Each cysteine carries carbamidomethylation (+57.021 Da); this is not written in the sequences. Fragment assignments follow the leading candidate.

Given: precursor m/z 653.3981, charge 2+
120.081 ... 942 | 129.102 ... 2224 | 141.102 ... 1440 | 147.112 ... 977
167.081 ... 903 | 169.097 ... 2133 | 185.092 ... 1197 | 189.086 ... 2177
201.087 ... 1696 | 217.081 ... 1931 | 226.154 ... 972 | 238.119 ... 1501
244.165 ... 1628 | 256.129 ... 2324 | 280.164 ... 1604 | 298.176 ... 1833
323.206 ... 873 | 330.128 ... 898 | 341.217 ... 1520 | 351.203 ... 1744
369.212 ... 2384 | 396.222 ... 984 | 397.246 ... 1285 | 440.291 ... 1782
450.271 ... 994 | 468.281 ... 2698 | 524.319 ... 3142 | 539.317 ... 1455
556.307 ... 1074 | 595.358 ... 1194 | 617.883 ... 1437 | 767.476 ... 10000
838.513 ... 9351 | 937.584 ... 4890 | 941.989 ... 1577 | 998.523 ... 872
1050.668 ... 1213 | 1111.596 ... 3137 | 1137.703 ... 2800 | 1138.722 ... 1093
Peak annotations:
* 129.102 = y1-18
* 141.102 = a2
* 147.112 = y1
* 167.081 = internal PS-18
* 169.097 = b2
* 185.092 = internal PS
* 226.154 = y2-18
* 238.119 = b3-18
* 244.165 = y2
* 256.129 = b3
* 280.164 = internal PSL-18
* 298.176 = internal PSL
* 341.217 = a4
* 351.203 = b4-18
* 369.212 = b4
* 396.222 = internal PALN
* 397.246 = internal PSLV
* 450.271 = b5-18
* 468.281 = b5
* 524.319 = internal PALNK
* 539.317 = b6
* 617.883 = y12^2
* 767.476 = y7
* 838.513 = y8
* 937.584 = y9
* 1050.668 = y10
* 1137.703 = y11
Candidates:
1. APSLVAPALNKPK [99%]
PTMs: none
Theoretical neutral mass: 1304.7816 Da
Error: +0.0 ppm
Explained intensity: 77%
Backbone bonds with an ion: 8 of 12
Protein match: Microtubule-associated protein RP/EB family member 1 (MAPRE1, Q15691)
Order not fixed by the main ion series: P7-K11

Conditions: organism=Homo sapiens. Method used for fragmentation: HCD.